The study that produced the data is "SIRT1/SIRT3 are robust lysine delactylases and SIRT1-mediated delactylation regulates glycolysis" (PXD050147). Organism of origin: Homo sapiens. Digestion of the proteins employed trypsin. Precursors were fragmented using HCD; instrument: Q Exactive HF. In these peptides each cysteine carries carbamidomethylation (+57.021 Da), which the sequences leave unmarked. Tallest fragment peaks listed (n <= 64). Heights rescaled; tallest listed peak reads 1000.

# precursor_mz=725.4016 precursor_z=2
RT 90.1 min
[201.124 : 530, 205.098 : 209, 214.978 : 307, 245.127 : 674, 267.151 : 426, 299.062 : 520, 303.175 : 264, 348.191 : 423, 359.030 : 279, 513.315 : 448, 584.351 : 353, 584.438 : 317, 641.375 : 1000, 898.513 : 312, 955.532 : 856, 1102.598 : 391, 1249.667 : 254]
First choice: SLFFGGK[Lactyl]GAPLQR
Estimated confidence: 90%
Modifications: lactylation on K7
Chemical formula: C67H104N18O18
Precursor error: +7.6 ppm
Cleavages seen: 8 of 12
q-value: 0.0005
Protein match: tRNA endonuclease ANKZF1 (ANKZF1, Q9H8Y5)
Location: 304-316
Residues the ladder does not order: S1-L2, G6-K7, P10-L11, Q12-R13
Interpreted peaks:
[201.124 : 530 [b2+], 205.098 : 209 [FG internal], 214.978 : 307 [none], 245.127 : 674 [none], 267.151 : 426 [none], 299.062 : 520 [none], 303.175 : 264 [y2+], 348.191 : 423 [b3+], 359.030 : 279 [none], 513.315 : 448 [y4+], 584.351 : 353 [y5+], 584.438 : 317 [none], 641.375 : 1000 [y6+], 898.513 : 312 [y8+], 955.532 : 856 [y9+], 1102.598 : 391 [y10+], 1249.667 : 254 [y11+]]